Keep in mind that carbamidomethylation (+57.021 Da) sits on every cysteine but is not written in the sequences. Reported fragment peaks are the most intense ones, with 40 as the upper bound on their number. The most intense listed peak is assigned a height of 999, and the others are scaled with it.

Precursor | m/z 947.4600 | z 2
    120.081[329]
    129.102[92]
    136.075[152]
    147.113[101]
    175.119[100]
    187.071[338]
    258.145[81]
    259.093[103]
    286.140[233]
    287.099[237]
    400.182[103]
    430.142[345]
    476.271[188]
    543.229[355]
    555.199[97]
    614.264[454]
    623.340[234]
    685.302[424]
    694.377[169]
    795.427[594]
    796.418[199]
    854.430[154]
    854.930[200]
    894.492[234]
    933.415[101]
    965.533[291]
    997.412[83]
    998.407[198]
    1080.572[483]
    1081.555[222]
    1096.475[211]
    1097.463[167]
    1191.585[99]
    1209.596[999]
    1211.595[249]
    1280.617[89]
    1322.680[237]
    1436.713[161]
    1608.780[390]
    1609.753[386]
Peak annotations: 147.113 = y1 +K, 476.271 = y4 +ESI, 623.340 = y5 +F, 694.377 = y6 +A, 795.427 = y7 +T, 894.492 = y8 +V, 965.533 = y9 +A, 1080.572 = y10 +D, 1209.596 = y11 +E, 1322.680 = y12 +I, 1436.713 = y13 +N, 1608.780 = y15 +N(deam)G, 854.430 = y16²⁺ +V, 187.071 = b2 +DA, 286.140 = b3 +V, 129.102 = y1-H2O, 1191.585 = y11-H2O, 555.199 = b6-NH3, 258.145 = a3, 287.099 = int. N(deam)GN, 400.182 = int. N(deam)GNI, 120.081 = imm F, 854.930 = y16²⁺+i
Putative IDs:
#1 DAVN(deam)GNIEDAVTAFESIK | 0.75
#2 DAVNGN(deam)IEDAVTAFESIK | 0.20
These differ only in where the modification sits.
Precursor neutral mass: 1892.905 Da

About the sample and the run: The sample was prepared from Homo sapiens. Which fragmentation method? HCD.